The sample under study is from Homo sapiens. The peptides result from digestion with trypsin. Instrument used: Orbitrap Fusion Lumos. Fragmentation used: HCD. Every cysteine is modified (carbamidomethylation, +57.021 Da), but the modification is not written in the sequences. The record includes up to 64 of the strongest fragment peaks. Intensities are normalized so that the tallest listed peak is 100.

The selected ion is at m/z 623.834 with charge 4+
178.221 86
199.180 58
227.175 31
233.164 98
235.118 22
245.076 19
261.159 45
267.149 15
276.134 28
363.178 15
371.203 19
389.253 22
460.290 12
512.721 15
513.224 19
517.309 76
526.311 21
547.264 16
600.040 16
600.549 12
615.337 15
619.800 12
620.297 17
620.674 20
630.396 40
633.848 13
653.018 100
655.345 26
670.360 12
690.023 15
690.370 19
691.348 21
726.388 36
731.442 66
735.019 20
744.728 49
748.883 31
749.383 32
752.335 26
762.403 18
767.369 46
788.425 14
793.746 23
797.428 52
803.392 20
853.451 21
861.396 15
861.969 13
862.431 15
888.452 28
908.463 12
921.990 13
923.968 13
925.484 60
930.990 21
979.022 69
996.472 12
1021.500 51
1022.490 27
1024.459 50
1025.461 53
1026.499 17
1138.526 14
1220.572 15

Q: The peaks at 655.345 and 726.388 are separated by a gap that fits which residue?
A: Spacing 71.043 -> alanine (A), residue mass 71.037.

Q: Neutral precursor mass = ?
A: Using (m/z − 1.00728) × 4, the mass is 2491.307 Da.

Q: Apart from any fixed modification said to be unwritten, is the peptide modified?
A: Reportable modification: yes; a diglycine remnant of ubiquitin on K12.

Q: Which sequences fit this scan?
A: LFFQPHQAGLSK[GG]VQAAEHTLR
Reliability: almost certain
Next best: none

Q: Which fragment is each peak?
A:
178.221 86 unassigned
199.180 58 unassigned
227.175 31 unassigned
233.164 98 a2+
235.118 22 unassigned
245.076 19 unassigned
261.159 45 b2+
267.149 15 unassigned
276.134 28 unassigned
363.178 15 int QPH
371.203 19 unassigned
389.253 22 y3+
460.290 12 unassigned
512.721 15 unassigned
513.224 19 unassigned
517.309 76 unassigned
526.311 21 y4+
547.264 16 unassigned
600.040 16 unassigned
600.549 12 unassigned
615.337 15 b5-H2O+
619.800 12 unassigned
620.297 17 unassigned
620.674 20 y16+++
630.396 40 unassigned
633.848 13 y10++
653.018 100 y17+++
655.345 26 y5+
670.360 12 unassigned
690.023 15 unassigned
690.370 19 unassigned
691.348 21 unassigned
726.388 36 y6+
731.442 66 unassigned
735.019 20 unassigned
744.728 49 y19+++
748.883 31 unassigned
749.383 32 unassigned
752.335 26 unassigned
762.403 18 y13++
767.369 46 unassigned
788.425 14 unassigned
793.746 23 y20+++
797.428 52 y7+
803.392 20 unassigned
853.451 21 y15-NH3++
861.396 15 unassigned
861.969 13 y15++
862.431 15 unassigned
888.452 28 unassigned
908.463 12 y8-NH3+
921.990 13 y16-NH3++
923.968 13 unassigned
925.484 60 y8+
930.990 21 unassigned
979.022 69 y17++
996.472 12 unassigned
1021.500 51 unassigned
1022.490 27 unassigned
1024.459 50 unassigned
1025.461 53 unassigned
1026.499 17 b9+
1138.526 14 unassigned
1220.572 15 unassigned

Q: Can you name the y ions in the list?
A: y3, y4, y5, y6, y7, y8, y10, y13, y15, y16, y17, y19 and y20.

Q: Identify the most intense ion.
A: m/z 653.018 is y17+++: the last 17 residues (PHQAGLSKVQAAEHTLR), charge 3+.

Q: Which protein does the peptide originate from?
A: Ubiquitin-like modifier-activating enzyme 5 (UBA5, Q9GZZ9), residues 116 to 136.